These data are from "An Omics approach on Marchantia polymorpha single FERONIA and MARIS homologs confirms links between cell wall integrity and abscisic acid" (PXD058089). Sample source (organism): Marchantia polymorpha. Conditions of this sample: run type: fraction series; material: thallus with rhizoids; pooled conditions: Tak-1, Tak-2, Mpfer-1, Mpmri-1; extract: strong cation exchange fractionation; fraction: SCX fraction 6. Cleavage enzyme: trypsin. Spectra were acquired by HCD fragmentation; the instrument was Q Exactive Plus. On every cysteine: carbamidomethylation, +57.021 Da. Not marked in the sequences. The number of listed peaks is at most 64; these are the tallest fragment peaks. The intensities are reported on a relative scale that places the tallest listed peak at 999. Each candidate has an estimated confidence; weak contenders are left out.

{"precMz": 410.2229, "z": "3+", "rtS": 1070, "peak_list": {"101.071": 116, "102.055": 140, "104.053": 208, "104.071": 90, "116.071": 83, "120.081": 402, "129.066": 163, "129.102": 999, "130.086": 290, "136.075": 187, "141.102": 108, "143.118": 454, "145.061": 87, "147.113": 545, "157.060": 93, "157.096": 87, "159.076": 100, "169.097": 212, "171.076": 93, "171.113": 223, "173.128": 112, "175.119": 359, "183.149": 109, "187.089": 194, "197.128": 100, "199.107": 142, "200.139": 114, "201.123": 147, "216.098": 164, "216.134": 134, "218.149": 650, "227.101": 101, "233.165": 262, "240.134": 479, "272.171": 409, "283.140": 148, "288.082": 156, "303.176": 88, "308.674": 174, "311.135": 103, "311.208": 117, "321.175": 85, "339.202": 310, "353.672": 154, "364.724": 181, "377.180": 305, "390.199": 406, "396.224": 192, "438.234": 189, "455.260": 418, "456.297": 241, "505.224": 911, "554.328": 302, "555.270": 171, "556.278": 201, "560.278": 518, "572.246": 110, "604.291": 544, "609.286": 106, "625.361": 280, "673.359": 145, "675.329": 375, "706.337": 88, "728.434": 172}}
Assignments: y1-H2O 129.102 | y5 505.224 | y2 218.149 | y1 147.113 | y6 604.291 | internal PAA 240.134 | b5 455.260 | y4 390.199 | y7 675.329 | internal PAAV 339.202 | b6 554.328 | y1-NH3 130.086 | b7 625.361 | y4-NH3^2 187.089 | b5-NH3 438.234 | internal DGD 288.082 | y2-NH3 201.123 | b2-NH3 199.107 | b2 216.134 | y2-H2O 200.139 | b3^2 157.096
Candidate sequences:
  SKPAAVAVDGDAK	99%
PTMs: none; Formula: C52H89N15O19; Error: +0.8 ppm; Explained intensity: 50%; Bond coverage: 9 of 12; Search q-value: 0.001; Source protein: AMP-activated protein kinase glycogen-binding domain-containing protein (Mp_1g06650, A0AAF6AM98); Order not fixed by the main ion series: S1-K2, G10-D11